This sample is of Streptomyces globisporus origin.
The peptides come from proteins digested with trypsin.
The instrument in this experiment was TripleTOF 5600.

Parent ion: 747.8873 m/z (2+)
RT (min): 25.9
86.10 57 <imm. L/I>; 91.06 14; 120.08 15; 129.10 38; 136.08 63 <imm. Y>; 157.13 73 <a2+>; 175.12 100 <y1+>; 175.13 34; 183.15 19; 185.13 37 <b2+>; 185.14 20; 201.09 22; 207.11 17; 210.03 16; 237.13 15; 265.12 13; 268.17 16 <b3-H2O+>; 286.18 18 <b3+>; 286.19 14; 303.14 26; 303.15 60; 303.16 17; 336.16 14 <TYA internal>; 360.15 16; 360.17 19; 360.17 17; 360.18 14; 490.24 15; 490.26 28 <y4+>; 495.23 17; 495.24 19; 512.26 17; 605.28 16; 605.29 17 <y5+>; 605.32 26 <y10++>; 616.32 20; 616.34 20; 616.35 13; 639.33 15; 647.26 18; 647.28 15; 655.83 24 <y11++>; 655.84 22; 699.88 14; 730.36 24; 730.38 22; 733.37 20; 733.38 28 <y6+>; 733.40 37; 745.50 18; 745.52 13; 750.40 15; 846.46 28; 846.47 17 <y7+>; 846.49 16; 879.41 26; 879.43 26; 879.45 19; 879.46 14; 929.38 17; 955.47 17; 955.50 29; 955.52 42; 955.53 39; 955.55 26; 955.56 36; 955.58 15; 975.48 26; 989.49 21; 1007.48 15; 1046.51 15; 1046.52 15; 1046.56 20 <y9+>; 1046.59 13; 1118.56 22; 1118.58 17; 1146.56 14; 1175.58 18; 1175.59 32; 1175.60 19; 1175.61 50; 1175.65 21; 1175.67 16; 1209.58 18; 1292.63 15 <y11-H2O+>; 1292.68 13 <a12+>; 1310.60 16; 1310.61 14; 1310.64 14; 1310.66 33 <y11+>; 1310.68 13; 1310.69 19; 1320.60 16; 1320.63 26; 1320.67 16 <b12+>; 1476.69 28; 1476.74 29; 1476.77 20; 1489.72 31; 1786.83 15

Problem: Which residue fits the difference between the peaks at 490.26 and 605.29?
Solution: Spacing 115.03 -> aspartate (D), residue mass 115.03.

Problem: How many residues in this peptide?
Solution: 13 residues long.

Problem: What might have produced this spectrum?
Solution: AITYAELKDEVSR
Confidence in the match: 0.90
Apparently also in the isolation window: YRGYPIEQLAER (2+), giving y5+ at 616.34 | b6+ at 750.40 | y9+ at 1118.58 | y10+ at 1175.61